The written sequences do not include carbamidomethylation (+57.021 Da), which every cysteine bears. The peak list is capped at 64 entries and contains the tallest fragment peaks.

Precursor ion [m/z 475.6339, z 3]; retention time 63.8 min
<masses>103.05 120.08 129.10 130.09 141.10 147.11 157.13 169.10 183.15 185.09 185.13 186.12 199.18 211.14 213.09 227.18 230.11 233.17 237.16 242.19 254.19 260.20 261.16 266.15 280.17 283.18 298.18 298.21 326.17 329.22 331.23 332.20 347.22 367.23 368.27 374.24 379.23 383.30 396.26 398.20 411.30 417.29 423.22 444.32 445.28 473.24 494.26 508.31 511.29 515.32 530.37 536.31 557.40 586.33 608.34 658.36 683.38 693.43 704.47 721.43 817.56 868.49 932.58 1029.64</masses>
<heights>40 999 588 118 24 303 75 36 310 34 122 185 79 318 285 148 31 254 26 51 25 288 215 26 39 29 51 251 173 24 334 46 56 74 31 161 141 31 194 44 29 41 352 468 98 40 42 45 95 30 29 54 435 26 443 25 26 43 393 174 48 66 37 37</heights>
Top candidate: GKPLPDIFLLALK 99%
Mods: none | Calculated mass: 1423.8803 Da | Precursor error: -0.3 ppm | Explained intensity: 91% | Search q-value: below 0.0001
Marked peaks:
120.08: immonium F
129.10: y1-H2O
130.09: y1-NH3
147.11: y1
157.13: internal LA-CO
169.10: b2-NH3
183.15: internal PL-CO
185.09: internal PD-CO
185.13: internal LA
186.12: b2
199.18: internal LL-CO
211.14: internal PL
213.09: internal PD
227.18: internal LL
233.17: internal IF-CO
242.19: y2-H2O
260.20: y2
261.16: internal IF
266.15: b3-NH3
283.18: b3
298.21: internal LLA
326.17: internal LPD
331.23: y3
374.24: internal IFL
379.23: b4-NH3
396.26: b4
411.30: internal LLAL
423.22: internal PLPD
444.32: y4
445.28: internal FLLA
473.24: internal PDIF
515.32: y9²⁺
536.31: internal PLPDI
557.40: y5
586.33: internal PDIFL
608.34: b6
683.38: internal PLPDIF
693.43: a7
704.47: y6
721.43: b7
817.56: y7
868.49: b8
932.58: y8
1029.64: y9

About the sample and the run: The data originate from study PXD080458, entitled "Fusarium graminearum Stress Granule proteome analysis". In terms of species, the sample is from Fusarium graminearum. Sample conditions: extract: stress granule-enriched fraction. Digestion enzyme: trypsin. Acquisition instrument: Q Exactive.